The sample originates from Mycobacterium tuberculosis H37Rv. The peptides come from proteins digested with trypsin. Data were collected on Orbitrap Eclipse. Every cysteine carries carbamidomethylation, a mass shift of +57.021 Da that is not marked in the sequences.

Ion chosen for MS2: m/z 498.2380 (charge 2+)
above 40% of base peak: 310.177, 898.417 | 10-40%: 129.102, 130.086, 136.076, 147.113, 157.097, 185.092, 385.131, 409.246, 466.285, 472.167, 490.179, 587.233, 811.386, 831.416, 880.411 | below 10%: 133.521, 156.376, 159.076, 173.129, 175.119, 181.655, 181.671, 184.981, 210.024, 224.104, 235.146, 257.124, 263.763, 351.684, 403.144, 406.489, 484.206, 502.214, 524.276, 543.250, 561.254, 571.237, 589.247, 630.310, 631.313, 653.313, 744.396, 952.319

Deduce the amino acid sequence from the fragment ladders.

The 2+ precursor at m/z 498.2380 corresponds to a neutral mass of 994.461 Da.

For the y series, read from the C-terminus and start from water plus a proton (19.018):
y1 147.113: +128.095 = K
y2 310.177: +163.064 = Y
y3 409.246: +99.069 = V
y4 524.276: +115.030 = D
y5 653.313: +129.037 = E
y7 811.386: +158.073 = maybe A + S, or G + T; order not shown
y8 898.417: +87.031 = S
Last y -> MH+ (whole peptide): 97.05 = P

b series, read from the N-terminus, starting from a proton (1.007):
b2 185.092: +184.085 = maybe P + S; order not shown
b? 587.233: +402.141 = an open gap
Gap from the last b ion to MH+ - H2O: 390.23 = an open gap

From these steps alone: PS<158.073>EDVYK.

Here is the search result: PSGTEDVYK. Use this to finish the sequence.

Gap 158.073 -> GT (158.069)
Peptide mass: 994.461 Da (calculated).

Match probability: 99%
Ion assignments: 129.102 y1-H2O; 130.086 y1-NH3; 136.076 imm Y; 147.113 y1; 157.097 a2; 159.076 int(GT); 185.092 b2; 224.104 b3-H2O; 310.177 y2; 403.144 int(GTED); 409.246 y3; 524.276 y4; 587.233 b6; 653.313 y5; 811.386 y7; 880.411 y8-H2O; 898.417 y8